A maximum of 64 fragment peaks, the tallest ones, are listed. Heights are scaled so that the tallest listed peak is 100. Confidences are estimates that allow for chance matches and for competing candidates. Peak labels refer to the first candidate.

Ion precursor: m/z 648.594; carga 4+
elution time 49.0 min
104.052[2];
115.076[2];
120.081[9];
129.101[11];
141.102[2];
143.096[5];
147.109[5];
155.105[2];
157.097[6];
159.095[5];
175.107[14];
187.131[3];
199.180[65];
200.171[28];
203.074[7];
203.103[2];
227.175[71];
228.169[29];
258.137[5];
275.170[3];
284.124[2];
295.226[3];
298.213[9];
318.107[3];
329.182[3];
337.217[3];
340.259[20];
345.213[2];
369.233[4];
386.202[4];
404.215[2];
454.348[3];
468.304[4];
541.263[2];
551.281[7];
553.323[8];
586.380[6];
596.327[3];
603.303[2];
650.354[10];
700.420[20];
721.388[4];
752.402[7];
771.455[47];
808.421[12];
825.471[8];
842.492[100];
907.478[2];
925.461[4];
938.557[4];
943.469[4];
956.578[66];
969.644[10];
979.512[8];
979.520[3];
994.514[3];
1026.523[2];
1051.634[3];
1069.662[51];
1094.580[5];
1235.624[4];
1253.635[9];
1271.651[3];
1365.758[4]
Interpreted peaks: 275.170 y2 +QK, 404.215 y3 +E, 551.281 y4 +F, 650.354 y5 +V, 721.388 y6 +A, 808.421 y7 +S, 994.514 y9 +SV, 329.182 b3 +NLT, 1271.651 b12, 1094.580 b22(2+), 386.202 y3-18, 1253.635 b12-18, 120.081 imm(F)
Rank 1: NLTPKPTSTTETIAAASVSAVFEQK (confidence 0.90)
Mods: none
Theoretical neutral mass: 2590.3490 Da
Bond coverage: 9 of 24

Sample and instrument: Protease for the digest: trypsin.